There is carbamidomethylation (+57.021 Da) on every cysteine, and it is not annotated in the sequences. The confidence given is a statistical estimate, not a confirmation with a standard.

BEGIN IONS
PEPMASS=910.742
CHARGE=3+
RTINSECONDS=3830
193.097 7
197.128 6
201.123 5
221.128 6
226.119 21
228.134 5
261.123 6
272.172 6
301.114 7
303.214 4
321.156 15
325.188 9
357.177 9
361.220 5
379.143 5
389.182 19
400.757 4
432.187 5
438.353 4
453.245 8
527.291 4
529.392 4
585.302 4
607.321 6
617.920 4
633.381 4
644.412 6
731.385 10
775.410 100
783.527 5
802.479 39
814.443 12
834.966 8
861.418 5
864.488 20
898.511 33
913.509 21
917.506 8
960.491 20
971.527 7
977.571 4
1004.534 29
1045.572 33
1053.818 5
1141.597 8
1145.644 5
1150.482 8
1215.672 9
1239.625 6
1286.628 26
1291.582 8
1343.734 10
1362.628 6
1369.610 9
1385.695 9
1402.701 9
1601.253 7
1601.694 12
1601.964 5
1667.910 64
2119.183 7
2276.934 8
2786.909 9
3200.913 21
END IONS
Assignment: PYQPVEFECFAASEDGQPASFTPR 90%
Calculated mass: 2729.2068 Da | Share of listed intensity explained: 26% | Backbone bonds with an ion: 11 of 23 | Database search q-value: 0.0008 | Measured neutral mass: 2729.204 Da
Explained peaks:
ion	m/z
b2+	261.123
y2+	272.172
int DGQ	301.114
int QPV	325.188
int CFA	379.143
b3+	389.182
b5+	585.302
y5+	607.321
y7+	775.410
b7+	861.418
y9+	960.491
b9+	1150.482
y12+	1291.582
y13+	1362.628

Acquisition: Organism of origin: Schistosoma mansoni. Conditions of this sample: material: esophageal fragment; time: adult, 45 days after mouse infection. The digesting enzyme was trypsin.